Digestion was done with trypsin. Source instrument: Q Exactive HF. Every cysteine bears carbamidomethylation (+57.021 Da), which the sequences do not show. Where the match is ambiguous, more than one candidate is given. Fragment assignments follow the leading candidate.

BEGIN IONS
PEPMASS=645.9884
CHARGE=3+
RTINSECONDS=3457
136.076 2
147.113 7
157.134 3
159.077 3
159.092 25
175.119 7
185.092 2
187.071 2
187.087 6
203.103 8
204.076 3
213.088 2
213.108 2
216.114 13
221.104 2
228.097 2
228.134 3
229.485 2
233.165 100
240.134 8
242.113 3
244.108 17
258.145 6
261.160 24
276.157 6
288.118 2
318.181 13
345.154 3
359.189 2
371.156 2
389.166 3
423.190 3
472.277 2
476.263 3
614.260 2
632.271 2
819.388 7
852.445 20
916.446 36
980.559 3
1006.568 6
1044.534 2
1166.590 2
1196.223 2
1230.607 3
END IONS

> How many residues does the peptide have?
Length: 17 residues.

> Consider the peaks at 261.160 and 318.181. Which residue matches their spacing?
The two peaks differ by 57.021; this matches glycine (G), residue mass 57.021.

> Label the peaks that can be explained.
147.113,y1
159.077,int(TG)
159.092,imm W
185.092,int(TT-H2O)
187.071,int(GE)
203.103,int(TT)
216.114,int(GW-CO)
233.165,a2
244.108,int(GW)
258.145,y2-H2O
261.160,b2
276.157,y2
288.118,int(TGE)
318.181,b3
345.154,int(GWT)
389.166,int(TTGE)
423.190,y3
472.277,y4-CH4SO
819.388,y7
852.445,y8-CH4SO
916.446,y8
1044.534,y9
1230.607,y11

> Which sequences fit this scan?
FLGWTTGEKPGPELM[Oxidation]EK
Reliability: very strong